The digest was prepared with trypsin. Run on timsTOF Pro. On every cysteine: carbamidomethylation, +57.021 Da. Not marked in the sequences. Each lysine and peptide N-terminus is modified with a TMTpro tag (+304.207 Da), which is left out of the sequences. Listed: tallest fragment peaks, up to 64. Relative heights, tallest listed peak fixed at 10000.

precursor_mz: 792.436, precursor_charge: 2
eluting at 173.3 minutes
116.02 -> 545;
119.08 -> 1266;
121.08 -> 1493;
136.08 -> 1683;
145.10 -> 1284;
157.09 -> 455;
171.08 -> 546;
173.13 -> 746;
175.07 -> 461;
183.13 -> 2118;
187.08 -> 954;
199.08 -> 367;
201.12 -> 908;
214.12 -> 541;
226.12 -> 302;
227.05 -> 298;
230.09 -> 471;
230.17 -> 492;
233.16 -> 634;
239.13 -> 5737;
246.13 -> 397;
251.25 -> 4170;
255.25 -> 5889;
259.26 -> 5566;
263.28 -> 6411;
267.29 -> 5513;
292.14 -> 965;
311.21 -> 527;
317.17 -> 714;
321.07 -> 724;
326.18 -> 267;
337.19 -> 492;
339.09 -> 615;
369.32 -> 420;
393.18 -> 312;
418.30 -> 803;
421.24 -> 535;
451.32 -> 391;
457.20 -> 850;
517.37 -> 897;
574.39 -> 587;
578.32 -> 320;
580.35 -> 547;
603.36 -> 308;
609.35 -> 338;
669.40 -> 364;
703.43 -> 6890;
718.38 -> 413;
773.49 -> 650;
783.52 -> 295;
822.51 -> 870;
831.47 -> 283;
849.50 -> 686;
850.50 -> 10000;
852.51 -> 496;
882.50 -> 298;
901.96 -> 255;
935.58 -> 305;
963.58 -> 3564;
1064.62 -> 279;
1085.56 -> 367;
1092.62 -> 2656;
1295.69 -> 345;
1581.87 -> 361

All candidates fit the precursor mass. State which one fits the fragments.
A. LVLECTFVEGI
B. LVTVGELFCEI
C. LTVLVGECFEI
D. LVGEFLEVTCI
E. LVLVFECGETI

D, sequence LVGEFLEVTCI.

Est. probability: 0.99
Assigned peaks:
m/z 292.14: y2
m/z 393.18: y3
m/z 418.30: b1
m/z 517.37: b2
m/z 574.39: b3
m/z 703.43: b4
m/z 822.51: a5
m/z 850.50: b5
m/z 935.58: a6
m/z 963.58: b6
m/z 1092.62: b7